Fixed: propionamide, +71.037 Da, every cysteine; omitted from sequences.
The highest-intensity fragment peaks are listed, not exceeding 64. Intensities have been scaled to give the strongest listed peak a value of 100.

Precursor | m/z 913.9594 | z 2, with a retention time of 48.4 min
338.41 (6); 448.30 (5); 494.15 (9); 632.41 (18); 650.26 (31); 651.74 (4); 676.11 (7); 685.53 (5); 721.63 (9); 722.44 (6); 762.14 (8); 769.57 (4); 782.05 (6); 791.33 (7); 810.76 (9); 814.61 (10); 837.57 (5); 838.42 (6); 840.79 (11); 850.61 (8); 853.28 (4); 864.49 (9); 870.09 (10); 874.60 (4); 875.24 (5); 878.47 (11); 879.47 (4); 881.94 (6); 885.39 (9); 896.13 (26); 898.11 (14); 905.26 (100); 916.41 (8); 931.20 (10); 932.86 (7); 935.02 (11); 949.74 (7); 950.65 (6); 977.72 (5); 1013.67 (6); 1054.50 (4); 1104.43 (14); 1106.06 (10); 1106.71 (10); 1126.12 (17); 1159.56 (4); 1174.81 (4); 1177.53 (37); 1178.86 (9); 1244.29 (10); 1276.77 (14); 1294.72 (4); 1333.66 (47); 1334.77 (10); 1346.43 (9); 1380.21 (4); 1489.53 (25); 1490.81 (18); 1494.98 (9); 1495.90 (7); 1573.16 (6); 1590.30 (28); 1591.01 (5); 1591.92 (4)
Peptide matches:
1. VHTGVGVAEVEVSDDSVK (prob. 99%)
Modified residues: none
Chemical formula: C77H127N21O30
Calculated monoisotopic mass: 1825.9058 Da
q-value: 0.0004
Protein match: Dihydrolipoyl dehydrogenase (lpdA, A0A4P9CBA1)
Location: 228-245
Organism: Eubacterium maltosivorans
Observed mass: 1825.904 Da
Order not fixed by the main ion series: H2-T3, G4-V5, E11-D14, D15-V17
Labelled peaks:
m/z 448.30: y4
m/z 878.47: y8
m/z 1106.71: y10
m/z 1177.53: y11
m/z 1276.77: y12
m/z 1333.66: y13
m/z 1489.53: y15
m/z 864.49: y17(2+)
m/z 494.15: b5
m/z 721.63: b8
m/z 850.61: b9
m/z 840.79: b17(2+)
m/z 632.41: b7-18
m/z 650.26: y6 or b7
m/z 905.26: prec-18(2+)
m/z 879.47: y8 isotope
m/z 1334.77: y13 isotope

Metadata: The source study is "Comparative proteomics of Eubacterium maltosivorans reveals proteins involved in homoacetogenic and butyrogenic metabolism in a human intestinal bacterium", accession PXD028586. The sample was taken from Eubacterium maltosivorans. Experimental condition: material: cells; time: late exponential phase. The digestion used trypsin. Which instrument and fragmentation? LTQ Orbitrap and CID. MS2 resolution: low (0.5 m/z tolerance).